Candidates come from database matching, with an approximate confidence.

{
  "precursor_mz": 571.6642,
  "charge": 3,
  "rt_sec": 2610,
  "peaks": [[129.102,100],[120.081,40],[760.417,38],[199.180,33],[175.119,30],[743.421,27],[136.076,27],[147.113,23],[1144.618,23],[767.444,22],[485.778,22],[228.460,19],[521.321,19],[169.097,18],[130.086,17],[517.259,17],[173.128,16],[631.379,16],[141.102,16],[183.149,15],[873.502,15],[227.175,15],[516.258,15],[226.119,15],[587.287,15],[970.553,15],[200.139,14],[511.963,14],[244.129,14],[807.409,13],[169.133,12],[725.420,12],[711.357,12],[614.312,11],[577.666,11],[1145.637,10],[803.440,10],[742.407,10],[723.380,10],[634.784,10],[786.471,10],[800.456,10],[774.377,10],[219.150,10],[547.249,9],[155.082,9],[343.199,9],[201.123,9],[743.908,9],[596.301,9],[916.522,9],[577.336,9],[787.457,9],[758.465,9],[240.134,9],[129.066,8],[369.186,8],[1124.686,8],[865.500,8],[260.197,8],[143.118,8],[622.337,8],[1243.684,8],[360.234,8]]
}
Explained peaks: 147.113 [y1 +K], 260.197 [y2 +L], 631.379 [y5 +NEK], 760.417 [y6 +E], 873.502 [y7 +L], 970.553 [y8 +P], 485.778 [y8++], 1144.618 [y10 +SS], 1243.684 [y11 +V], 743.908 [y13++ +DK], 800.456 [y14++ +L], 227.175 [b2 +IL], 743.421 [b7], 129.102 [y1-H2O], 130.086 [y1-NH3], 742.407 [y6-H2O], 725.420 [b7-H2O], 199.180 [a2], 343.199 [internal DKV]
Best match: ILDKVSSPLENEKLK
ID confidence: 99%
Elemental formula: C76H133N19O25
Explained intensity: 41%
Residues whose order the peaks leave open: D3-K4, N11-K13

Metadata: Sample from Homo sapiens. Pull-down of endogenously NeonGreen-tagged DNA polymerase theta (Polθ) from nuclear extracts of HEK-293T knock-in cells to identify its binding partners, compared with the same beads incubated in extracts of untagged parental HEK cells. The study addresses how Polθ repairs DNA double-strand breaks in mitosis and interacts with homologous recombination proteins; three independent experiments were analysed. Recorded for this sample: strain: HEK-293T; material: nuclear extract; extract: mNeonGreen-Trap immunoprecipitation. Enzymatic digestion was performed using trypsin. Note that the data were acquired on Orbitrap Exploris 480 with HCD fragmentation.